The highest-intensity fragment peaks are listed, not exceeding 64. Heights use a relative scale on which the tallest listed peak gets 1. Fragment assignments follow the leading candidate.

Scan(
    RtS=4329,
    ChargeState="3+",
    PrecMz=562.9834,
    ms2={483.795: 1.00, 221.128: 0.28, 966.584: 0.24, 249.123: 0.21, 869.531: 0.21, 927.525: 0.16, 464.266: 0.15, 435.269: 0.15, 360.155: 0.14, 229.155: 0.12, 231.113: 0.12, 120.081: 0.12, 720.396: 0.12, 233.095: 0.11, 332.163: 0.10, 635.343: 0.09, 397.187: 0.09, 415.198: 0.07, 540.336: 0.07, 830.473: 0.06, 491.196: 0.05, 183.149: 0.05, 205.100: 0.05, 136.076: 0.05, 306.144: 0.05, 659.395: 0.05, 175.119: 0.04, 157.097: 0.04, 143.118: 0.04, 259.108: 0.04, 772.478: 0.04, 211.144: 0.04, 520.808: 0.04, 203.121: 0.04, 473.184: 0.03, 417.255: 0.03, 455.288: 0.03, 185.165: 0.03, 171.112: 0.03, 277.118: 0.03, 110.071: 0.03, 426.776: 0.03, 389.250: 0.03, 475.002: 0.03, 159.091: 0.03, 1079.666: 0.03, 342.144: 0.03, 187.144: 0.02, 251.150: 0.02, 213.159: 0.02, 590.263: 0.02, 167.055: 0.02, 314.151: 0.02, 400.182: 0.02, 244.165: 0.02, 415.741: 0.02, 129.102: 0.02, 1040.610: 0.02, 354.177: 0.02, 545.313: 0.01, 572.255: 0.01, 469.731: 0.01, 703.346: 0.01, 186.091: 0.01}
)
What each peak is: y1 at 175.119; y2 at 417.255; y3 at 659.395; y4 at 772.478; y5 at 869.531; y5^2+ at 435.269; y6 at 966.584; y6^2+ at 483.795; y7 at 1079.666; y7^2+ at 540.336; b2 at 277.118; b2-H2O at 259.108; b3-H2O at 360.155; b4-H2O at 491.196; b5-H2O at 590.263; b6-H2O at 703.346; a2 at 249.123; internal-LP-CO at 183.149; internal-VL-CO at 185.165; internal-TM-CO at 205.100; internal-LP at 211.144; internal-VL at 213.159; internal-TM at 233.095; internal-TMV-H2O at 314.151; internal-TMV at 332.163; imm(F) at 120.081
Peptide call: EFTMVLPPLK[GG]K[GG]R 0.90
Formula: C76H127N21O20S | Bond coverage: 8 of 11 | From protein: Uncharacterized protein (A0A0F7SWH0) | Observed mass: 1685.928 Da | Residues the ladder does not order: E1-F2, T3-V5

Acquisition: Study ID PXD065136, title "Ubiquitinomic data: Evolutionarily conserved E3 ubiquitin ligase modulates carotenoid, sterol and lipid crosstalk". Organism: Phaffia rhodozyma. The sample: strain: CBS 6938; genotype: wild type; material: cells; time: 12 h culture; extract: K-ε-GG ubiquitin remnant peptide enrichment. Protein digestion was performed with trypsin. Spectra were acquired by HCD fragmentation; the instrument was Q Exactive HF-X.